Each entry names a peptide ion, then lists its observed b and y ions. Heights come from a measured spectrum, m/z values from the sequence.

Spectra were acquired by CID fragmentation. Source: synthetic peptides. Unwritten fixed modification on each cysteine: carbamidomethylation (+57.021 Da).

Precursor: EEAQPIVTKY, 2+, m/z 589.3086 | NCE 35
mz=182.081; h=3.0; label=y1
mz=259.092; h=3.0; label=b2
mz=310.176; h=14.0; label=y2
mz=312.192; h=13.0; label=y5^2
mz=330.130; h=2.0; label=b3
mz=411.224; h=31.0; label=y3
mz=424.747; h=2.0; label=y7^2
mz=458.188; h=6.0; label=b4
mz=460.266; h=1.0; label=y8^2
mz=498.772; h=10.0; label=b9^2
mz=510.292; h=23.0; label=y4
mz=623.376; h=2.0; label=y5
mz=668.325; h=4.0; label=b6
mz=720.429; h=100.0; label=y6
mz=767.393; h=12.0; label=b7
mz=848.488; h=4.0; label=y7
mz=868.441; h=9.0; label=b8
mz=919.525; h=9.0; label=y8
mz=996.536; h=3.0; label=b9

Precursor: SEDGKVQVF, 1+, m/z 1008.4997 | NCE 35
mz=389.130; h=2.0; label=b4
mz=517.225; h=13.0; label=b5
mz=616.294; h=43.0; label=b6
mz=620.377; h=2.0; label=y5
mz=677.398; h=10.0; label=y6
mz=744.352; h=24.0; label=b7
mz=792.425; h=8.0; label=y7
mz=843.421; h=100.0; label=b8

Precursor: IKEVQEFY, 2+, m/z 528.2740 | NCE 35
mz=182.081; h=42.0; label=y1
mz=242.186; h=11.0; label=b2
mz=329.150; h=25.0; label=y2
mz=364.203; h=2.0; label=b6^2
mz=371.229; h=4.0; label=b3
mz=437.737; h=24.0; label=b7^2
mz=458.192; h=14.0; label=y3
mz=470.297; h=27.0; label=b4
mz=471.732; h=6.0; label=y7^2
mz=586.251; h=26.0; label=y4
mz=598.356; h=31.0; label=b5
mz=685.319; h=2.0; label=y5
mz=727.398; h=31.0; label=b6
mz=814.362; h=18.0; label=y6
mz=874.467; h=100.0; label=b7
mz=942.457; h=4.0; label=y7